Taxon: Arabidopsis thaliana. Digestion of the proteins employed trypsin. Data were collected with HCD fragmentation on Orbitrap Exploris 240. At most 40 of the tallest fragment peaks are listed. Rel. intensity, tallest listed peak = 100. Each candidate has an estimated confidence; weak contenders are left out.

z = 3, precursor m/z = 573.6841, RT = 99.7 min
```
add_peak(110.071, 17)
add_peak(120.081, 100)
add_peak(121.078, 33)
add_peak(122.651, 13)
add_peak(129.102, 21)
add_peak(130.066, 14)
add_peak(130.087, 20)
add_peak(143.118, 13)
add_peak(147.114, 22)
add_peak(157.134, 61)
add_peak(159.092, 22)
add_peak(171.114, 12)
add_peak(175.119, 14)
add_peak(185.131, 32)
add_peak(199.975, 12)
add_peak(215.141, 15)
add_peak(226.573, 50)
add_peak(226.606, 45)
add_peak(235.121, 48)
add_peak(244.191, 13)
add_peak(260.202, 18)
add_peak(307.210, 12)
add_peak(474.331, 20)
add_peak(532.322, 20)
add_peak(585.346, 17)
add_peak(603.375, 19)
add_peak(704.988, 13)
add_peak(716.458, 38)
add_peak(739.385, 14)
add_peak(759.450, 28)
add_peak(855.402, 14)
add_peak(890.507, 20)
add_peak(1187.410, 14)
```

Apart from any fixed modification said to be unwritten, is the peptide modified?
None.

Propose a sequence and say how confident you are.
{"ALPHLVQMLLETLLK": "secure"}

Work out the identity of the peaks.
y1	147.114
y2	260.202
y4	474.331
y5	603.375
y6	716.458
b2	185.131
b5	532.322
b7	759.450
b8	890.507
y1-H2O	129.102
y1-NH3	130.087
y10-H2O++	585.346
a2	157.134
int(TL)	215.141
int(PH)	235.121
imm(H)	110.071

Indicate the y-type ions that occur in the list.
y1, y2, y4, y5 and y6.

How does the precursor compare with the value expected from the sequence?
The error is +8.1 ppm relative to the theoretical m/z of 573.6794.

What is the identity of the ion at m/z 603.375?
Assignment for m/z 603.375: y5, i.e. the last 5 residues (ETLLK), charge 1+.